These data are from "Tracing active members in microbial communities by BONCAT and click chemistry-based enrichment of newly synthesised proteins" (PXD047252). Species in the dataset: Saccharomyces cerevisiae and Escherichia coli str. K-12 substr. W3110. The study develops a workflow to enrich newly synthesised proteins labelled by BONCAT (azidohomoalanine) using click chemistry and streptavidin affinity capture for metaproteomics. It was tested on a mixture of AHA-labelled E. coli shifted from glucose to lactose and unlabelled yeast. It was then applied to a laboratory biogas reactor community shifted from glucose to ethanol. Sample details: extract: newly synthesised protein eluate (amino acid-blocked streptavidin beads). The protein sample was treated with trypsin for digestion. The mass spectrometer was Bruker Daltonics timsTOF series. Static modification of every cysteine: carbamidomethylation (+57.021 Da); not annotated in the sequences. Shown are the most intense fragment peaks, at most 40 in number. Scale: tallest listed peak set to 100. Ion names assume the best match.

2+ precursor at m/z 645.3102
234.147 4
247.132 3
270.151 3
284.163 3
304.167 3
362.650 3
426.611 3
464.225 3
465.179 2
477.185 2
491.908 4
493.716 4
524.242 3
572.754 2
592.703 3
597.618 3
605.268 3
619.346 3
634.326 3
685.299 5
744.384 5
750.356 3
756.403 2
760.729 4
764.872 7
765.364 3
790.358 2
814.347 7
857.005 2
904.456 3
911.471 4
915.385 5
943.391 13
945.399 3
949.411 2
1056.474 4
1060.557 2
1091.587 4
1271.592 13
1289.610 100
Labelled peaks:
234.147,y2 +SK
904.456,y8
1060.557,y9 +R
685.299,b6
814.347,b7 +E
943.391,b8 +E
1056.474,b9 +L
790.358,y7-NH3
1289.610,prec
Candidate peptides:
1) NDRPMAEELSK (confident, 99%)
Error: -1.8 ppm | Share of listed intensity explained: 56% | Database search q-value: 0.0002 | Species: Escherichia coli | Neutral mass: 1288.606 Da | Peptide ends: one end was not made by the enzyme | Order not fixed by the main ion series: N1-D2, P4-A6, S10-K11